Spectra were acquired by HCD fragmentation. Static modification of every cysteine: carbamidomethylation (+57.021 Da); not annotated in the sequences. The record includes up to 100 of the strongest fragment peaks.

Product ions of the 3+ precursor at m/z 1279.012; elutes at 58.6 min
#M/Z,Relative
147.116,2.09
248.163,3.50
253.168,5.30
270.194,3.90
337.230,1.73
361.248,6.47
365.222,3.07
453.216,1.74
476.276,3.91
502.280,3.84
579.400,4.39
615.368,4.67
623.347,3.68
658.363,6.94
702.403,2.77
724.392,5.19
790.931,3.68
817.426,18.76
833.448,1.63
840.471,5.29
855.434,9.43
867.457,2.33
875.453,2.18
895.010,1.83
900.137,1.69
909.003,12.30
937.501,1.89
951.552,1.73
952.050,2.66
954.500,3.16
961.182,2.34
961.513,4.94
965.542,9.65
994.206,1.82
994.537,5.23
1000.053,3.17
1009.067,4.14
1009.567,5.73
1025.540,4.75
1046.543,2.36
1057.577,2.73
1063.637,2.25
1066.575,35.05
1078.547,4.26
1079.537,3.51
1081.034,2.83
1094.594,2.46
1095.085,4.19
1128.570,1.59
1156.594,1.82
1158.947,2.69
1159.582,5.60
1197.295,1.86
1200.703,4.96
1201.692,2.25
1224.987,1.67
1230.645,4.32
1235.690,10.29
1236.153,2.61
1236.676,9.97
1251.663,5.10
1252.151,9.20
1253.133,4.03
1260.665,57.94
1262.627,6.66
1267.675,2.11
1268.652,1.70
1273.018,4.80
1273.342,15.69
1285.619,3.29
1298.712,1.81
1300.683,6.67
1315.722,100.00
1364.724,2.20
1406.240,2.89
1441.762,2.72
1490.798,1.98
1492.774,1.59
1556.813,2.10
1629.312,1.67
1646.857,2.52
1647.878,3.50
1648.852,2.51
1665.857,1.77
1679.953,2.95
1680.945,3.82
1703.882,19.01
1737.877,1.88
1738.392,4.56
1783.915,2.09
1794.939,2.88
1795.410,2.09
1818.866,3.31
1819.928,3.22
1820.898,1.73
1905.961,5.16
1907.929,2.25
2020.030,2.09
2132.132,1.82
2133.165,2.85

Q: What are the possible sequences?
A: LRPVLPTQSAHDPPAVHLSN(+0.98)GPGQEPIAVMTFDLTK
P(correct): 0.99

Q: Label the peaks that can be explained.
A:
m/z 1315.72: b12
m/z 1260.67: y24²⁺
m/z 1066.58: b20²⁺
m/z 1703.88: y16
m/z 1273.34: p-NH3³⁺
m/z 909.00: b17²⁺
m/z 1235.69: y11
m/z 965.54: b18²⁺
m/z 855.43: y7
m/z 1252.15: y24-NH3²⁺
m/z 658.36: b12²⁺
m/z 1300.68: b25²⁺
m/z 361.25: y3
m/z 1009.57: b19²⁺ isotope
m/z 253.17: b2-NH3
m/z 840.47: b16²⁺
m/z 724.39: y6
m/z 1905.96: y18
m/z 1251.66: y24-H2O²⁺
m/z 1200.70: b11
m/z 1273.02: p-H2O³⁺
m/z 1025.54: y9
m/z 615.37: internal-PPAVHL
m/z 1738.39: b33²⁺ isotope
m/z 579.40: b5
m/z 1078.55: y20²⁺
m/z 1095.09: b21²⁺
m/z 1009.07: b19²⁺
m/z 476.28: y4
m/z 270.19: b2
m/z 502.28: internal-PPAVH
m/z 1680.95: b16 isotope
m/z 623.35: y5
m/z 790.93: b15²⁺
m/z 248.16: y2
m/z 1000.05: b19-H2O²⁺
m/z 954.50: y8
m/z 365.22: internal-PPAV
m/z 1679.95: b16
m/z 1057.58: b20-H2O²⁺
m/z 1236.15: b24²⁺
m/z 1646.86: y15
m/z 1063.64: b10
m/z 1364.72: y12
m/z 147.12: y1
m/z 1490.80: b29²⁺
m/z 1737.88: b33²⁺
m/z 2132.13: b20
m/z 1298.71: b12-NH3
m/z 453.22: internal-HLSN(+0.98)
m/z 1492.77: y13